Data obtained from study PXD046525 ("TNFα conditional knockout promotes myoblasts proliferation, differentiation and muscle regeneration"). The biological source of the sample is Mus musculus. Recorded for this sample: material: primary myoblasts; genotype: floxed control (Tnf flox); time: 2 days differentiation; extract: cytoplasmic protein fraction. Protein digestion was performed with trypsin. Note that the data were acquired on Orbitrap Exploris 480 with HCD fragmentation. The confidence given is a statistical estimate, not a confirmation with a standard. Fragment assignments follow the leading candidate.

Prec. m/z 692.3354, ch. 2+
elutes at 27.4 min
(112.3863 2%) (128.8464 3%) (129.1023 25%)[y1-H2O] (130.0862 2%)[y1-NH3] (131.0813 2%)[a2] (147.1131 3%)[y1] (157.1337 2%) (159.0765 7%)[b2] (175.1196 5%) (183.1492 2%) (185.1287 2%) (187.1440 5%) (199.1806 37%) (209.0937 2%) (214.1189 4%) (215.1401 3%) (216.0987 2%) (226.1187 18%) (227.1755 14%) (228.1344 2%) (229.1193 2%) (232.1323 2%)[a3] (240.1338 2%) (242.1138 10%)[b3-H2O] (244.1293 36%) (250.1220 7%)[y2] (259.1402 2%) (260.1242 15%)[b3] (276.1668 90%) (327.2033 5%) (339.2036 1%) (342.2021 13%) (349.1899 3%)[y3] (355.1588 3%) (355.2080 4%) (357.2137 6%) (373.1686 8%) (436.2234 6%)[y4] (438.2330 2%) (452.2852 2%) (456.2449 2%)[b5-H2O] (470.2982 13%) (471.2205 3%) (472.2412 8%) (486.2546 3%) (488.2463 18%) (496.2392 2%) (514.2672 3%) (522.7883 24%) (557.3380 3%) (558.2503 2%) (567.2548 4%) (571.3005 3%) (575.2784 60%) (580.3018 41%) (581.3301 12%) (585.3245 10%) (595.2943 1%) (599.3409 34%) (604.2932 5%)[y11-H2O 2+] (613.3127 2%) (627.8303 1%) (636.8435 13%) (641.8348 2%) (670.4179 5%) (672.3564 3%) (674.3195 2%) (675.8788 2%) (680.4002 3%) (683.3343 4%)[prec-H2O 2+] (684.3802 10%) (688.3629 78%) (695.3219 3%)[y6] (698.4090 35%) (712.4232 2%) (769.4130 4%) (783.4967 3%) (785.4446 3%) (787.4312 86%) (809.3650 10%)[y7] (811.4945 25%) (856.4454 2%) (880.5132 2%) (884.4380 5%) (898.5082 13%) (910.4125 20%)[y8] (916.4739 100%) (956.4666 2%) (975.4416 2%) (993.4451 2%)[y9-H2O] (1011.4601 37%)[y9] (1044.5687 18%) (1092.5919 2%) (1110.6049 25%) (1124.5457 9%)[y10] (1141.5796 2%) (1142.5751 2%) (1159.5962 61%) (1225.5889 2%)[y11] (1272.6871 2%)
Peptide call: TGTLTTNQMSVCK, probability 90%
PTMs: none
Mass error: +2.1 ppm
Intensity explained: 14%
Source protein: Sarcoplasmic/endoplasmic reticulum calcium ATPase 1 (Atp2a1, Q8R429)
Organism: Mus musculus
Measured neutral mass: 1382.656 Da